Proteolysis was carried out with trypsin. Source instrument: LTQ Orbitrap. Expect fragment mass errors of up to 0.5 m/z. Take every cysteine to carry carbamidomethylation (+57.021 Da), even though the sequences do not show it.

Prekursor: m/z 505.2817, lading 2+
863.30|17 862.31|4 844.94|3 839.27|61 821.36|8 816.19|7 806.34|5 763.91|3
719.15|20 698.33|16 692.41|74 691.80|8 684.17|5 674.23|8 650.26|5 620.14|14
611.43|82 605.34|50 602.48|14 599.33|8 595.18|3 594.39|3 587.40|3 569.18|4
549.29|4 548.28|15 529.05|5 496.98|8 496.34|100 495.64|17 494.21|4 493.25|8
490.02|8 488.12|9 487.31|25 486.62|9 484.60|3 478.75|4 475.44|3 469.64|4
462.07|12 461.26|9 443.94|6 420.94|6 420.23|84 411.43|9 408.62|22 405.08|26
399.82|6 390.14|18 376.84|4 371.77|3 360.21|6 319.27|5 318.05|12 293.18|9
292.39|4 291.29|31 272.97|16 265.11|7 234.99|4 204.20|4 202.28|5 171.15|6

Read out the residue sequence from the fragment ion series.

Precursor m/z = 505.2817, charge = 2+, neutral mass = 1008.549 Da.

y ladder (C-terminus first), start = water + proton (19.018):
y(n) 360.21: +341.19 = residues not identified by this step
y(n) 461.26: +101.05 = T
y(n) 548.28: +87.02 = S
y(n) 605.34: +57.06 = G
y(n) 692.41: +87.07 = S
y(n) 839.27: +146.86 = F
The last y ion falls 170.29 short of MH+, which corresponds to possibly A + V, or G + L/I

From the N-terminus, the b series, with one proton (1.007) as its origin:
b(n) 318.05: +317.04 = possibly M + W
b(n) 405.08: +87.03 = S
b(n) 462.07: +56.99 = G
b(n) 650.26: +188.19 = possibly G + M, or S + T
b(n) 863.30: +213.04 = possibly G + R, or N + V
The gap from the last b ion to the whole peptide (MH+, less water) is 128.25, which corresponds to K/Q

Together the steps give <170.29>FSGST<213.04>(K/Q), with each open stretch written as its mass.

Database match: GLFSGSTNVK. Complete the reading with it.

170.29 = GL (calculated 170.106)
213.04 = NV (calculated 213.111)
Its calculated mass is 1008.524 Da, and the precursor gives 1008.549.

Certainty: firm
Ions assigned: 318.05 = b3 | 360.21 = y3 | 405.08 = b4 | 420.23 = y8++ | 461.26 = y4 | 462.07 = b5 | 496.34 = prec-H2O++ | 548.28 = y5 | 605.34 = y6 | 650.26 = b7 | 674.23 = y7-H2O | 692.41 = y7 | 821.36 = y8-H2O | 839.27 = y8 | 863.30 = b9